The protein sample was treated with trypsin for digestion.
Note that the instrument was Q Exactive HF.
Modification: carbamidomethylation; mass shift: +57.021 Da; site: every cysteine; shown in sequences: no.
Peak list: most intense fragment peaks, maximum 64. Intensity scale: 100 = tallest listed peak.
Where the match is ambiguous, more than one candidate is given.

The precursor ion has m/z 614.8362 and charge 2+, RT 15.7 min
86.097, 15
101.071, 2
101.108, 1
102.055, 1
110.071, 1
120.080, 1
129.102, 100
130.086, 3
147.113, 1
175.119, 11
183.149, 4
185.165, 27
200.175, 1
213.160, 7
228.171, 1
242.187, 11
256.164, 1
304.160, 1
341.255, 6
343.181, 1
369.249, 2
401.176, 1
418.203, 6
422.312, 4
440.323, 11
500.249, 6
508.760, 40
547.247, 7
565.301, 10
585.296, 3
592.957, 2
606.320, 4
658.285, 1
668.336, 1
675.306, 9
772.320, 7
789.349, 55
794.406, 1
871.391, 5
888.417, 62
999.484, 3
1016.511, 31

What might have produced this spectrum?
1) VLKVNQENER (99%)

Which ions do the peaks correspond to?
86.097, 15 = immonium L/I
101.071, 2 = immonium Q
101.108, 1 = immonium K
102.055, 1 = immonium E
110.071, 1 = n/a
120.080, 1 = n/a
129.102, 100 = n/a
130.086, 3 = n/a
147.113, 1 = n/a
175.119, 11 = y1
183.149, 4 = n/a
185.165, 27 = a2
200.175, 1 = int(KV-CO)
213.160, 7 = b2
228.171, 1 = int(KV)
242.187, 11 = int(LK)
256.164, 1 = n/a
304.160, 1 = y2
341.255, 6 = b3
343.181, 1 = n/a
369.249, 2 = n/a
401.176, 1 = y3-NH3
418.203, 6 = y3
422.312, 4 = b4-H2O
440.323, 11 = b4
500.249, 6 = y8-NH3²⁺
508.760, 40 = y8²⁺
547.247, 7 = y4
565.301, 10 = y9²⁺
585.296, 3 = n/a
592.957, 2 = n/a
606.320, 4 = precursor-NH3²⁺
658.285, 1 = y5-NH3
668.336, 1 = n/a
675.306, 9 = y5
772.320, 7 = y6-NH3
789.349, 55 = y6
794.406, 1 = n/a
871.391, 5 = y7-NH3
888.417, 62 = y7
999.484, 3 = y8-NH3
1016.511, 31 = y8

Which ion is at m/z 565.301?
The peak at m/z 565.301 comes from y9²⁺, that is, the last 9 residues (LKVNQENER), charge 2+.